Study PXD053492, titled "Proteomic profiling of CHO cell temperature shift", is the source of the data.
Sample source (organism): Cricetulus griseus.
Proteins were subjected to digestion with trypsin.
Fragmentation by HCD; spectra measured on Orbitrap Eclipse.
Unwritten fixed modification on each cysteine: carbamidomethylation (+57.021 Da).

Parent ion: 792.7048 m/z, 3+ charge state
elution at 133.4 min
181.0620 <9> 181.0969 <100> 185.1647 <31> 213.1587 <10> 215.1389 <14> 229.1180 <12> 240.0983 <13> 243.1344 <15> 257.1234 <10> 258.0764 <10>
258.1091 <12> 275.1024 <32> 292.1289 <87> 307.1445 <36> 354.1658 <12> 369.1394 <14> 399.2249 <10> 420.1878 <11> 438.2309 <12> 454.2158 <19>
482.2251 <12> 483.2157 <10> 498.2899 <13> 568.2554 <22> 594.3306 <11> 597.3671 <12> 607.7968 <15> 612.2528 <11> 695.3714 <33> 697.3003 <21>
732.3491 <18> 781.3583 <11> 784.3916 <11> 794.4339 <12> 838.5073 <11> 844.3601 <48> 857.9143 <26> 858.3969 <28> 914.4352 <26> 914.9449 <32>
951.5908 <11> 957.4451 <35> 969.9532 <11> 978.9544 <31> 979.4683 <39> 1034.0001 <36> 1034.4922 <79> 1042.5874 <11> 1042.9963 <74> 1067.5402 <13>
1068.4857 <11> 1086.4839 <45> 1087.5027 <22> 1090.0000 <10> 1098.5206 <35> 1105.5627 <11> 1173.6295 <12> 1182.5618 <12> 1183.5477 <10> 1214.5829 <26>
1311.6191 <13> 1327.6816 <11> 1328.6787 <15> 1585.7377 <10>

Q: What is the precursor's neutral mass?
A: With 1.00728 as the proton mass, (m/z − 1.00728) × 3 = 2375.093 Da.

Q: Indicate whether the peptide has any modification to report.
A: None.

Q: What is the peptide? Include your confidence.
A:
* YQQELEEEIKELFENFCK: confident

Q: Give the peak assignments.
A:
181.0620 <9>[none] 181.0969 <100>[none] 185.1647 <31>[none] 213.1587 <10>[none] 215.1389 <14>[internal-EL-CO] 229.1180 <12>[none] 240.0983 <13>[internal-QE-H2O] 243.1344 <15>[internal-EL] 257.1234 <10>[internal-QQ] 258.0764 <10>[none]
258.1091 <12>[internal-QE] 275.1024 <32>[b2-NH3] 292.1289 <87>[b2] 307.1445 <36>[y2] 354.1658 <12>[none] 369.1394 <14>[none] 399.2249 <10>[none] 420.1878 <11>[b3] 438.2309 <12>[none] 454.2158 <19>[y3]
482.2251 <12>[none] 483.2157 <10>[none] 498.2899 <13>[none] 568.2554 <22>[y4] 594.3306 <11>[none] 597.3671 <12>[none] 607.7968 <15>[y9(2+)] 612.2528 <11>[none] 695.3714 <33>[none] 697.3003 <21>[y5]
732.3491 <18>[none] 781.3583 <11>[none] 784.3916 <11>[y12-H2O(2+)] 794.4339 <12>[none] 838.5073 <11>[none] 844.3601 <48>[y6] 857.9143 <26>[y13(2+)] 858.3969 <28>[none] 914.4352 <26>[y14(2+)] 914.9449 <32>[y14(2+)+i]
951.5908 <11>[none] 957.4451 <35>[y7] 969.9532 <11>[y15-H2O(2+)] 978.9544 <31>[y15(2+)] 979.4683 <39>[none] 1034.0001 <36>[y16-H2O(2+)] 1034.4922 <79>[y16-NH3(2+)] 1042.5874 <11>[none] 1042.9963 <74>[y16(2+)] 1067.5402 <13>[none]
1068.4857 <11>[y8-H2O] 1086.4839 <45>[y8] 1087.5027 <22>[none] 1090.0000 <10>[none] 1098.5206 <35>[y17-NH3(2+)] 1105.5627 <11>[none] 1173.6295 <12>[none] 1182.5618 <12>[none] 1183.5477 <10>[none] 1214.5829 <26>[y9]
1311.6191 <13>[none] 1327.6816 <11>[y10] 1328.6787 <15>[y10+i] 1585.7377 <10>[y12]
Further peaks fit a co-eluting peptide: VIEGVVLQLLEDGDTVTGVQYK, charge 3, m/z 792.42; its peaks: 213.1587: b2 | 399.2249: b4 | 438.2309: y3 | 498.2899: b5 | 695.3714: y6 | 838.5073: b8 | 951.5908: b9 | 1067.5402: y10 | 1182.5618: y11